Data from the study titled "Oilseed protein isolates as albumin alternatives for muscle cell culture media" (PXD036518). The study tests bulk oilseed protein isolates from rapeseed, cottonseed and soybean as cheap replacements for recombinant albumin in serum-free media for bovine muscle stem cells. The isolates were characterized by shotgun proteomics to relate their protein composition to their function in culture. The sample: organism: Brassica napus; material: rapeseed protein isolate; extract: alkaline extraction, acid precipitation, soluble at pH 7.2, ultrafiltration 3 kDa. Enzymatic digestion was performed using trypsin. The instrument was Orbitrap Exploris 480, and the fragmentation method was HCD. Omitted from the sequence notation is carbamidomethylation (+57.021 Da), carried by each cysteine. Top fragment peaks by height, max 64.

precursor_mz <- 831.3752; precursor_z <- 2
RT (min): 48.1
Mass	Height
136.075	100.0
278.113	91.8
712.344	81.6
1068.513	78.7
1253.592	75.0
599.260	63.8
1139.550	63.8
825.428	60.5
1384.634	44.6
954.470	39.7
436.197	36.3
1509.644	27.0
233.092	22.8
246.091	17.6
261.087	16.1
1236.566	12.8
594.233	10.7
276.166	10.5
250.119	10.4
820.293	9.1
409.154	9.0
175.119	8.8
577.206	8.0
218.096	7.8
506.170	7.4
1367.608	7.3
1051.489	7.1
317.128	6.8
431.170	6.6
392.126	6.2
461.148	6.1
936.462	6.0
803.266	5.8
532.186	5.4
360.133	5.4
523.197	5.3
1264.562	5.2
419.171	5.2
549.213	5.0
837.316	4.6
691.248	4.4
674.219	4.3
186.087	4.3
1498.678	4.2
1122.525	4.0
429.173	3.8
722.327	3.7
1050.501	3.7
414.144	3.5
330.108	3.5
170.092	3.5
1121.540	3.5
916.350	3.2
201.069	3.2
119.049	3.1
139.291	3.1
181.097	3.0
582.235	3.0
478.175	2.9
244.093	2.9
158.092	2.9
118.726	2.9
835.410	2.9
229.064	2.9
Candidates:
1) YNMNANEILYCTR | 99%
Mods: only the fixed ones | Chemical formula: C70H108N20O23S2 | Calculated mass: 1660.7338 Da | Precursor mass error: +1.3 ppm | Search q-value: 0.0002 | Observed mass: 1660.736 Da | Residues the ladder does not order: none
Fragment assignments:
imm Y 136.075
y1-17 158.092
y1 175.119
internal-NA 186.087
internal-NM-28 218.096
internal-NE 244.093
internal-NM 246.091
a2 250.119
b2-17 261.087
y2 276.166
b2 278.113
internal-MNA 317.128
internal-NMN 360.133
b3-17 392.126
b3 409.154
y3-17 419.171
internal-NANE 429.173
internal-NMNA 431.170
y3 436.197
b4-17 506.170
b4 523.197
b5-17 577.206
y4-17 582.235
b5 594.233
y4 599.260
b6-17 691.248
y5 712.344
b7-17 820.293
y6 825.428
b7 837.316
y7-18 936.462
y7 954.470
y8-18 1050.501
y8-17 1051.489
y8 1068.513
y9-18 1121.540
y9-17 1122.525
y9 1139.550
y10-17 1236.566
y10 1253.592
y11-17 1367.608
y11 1384.634
y12 1498.678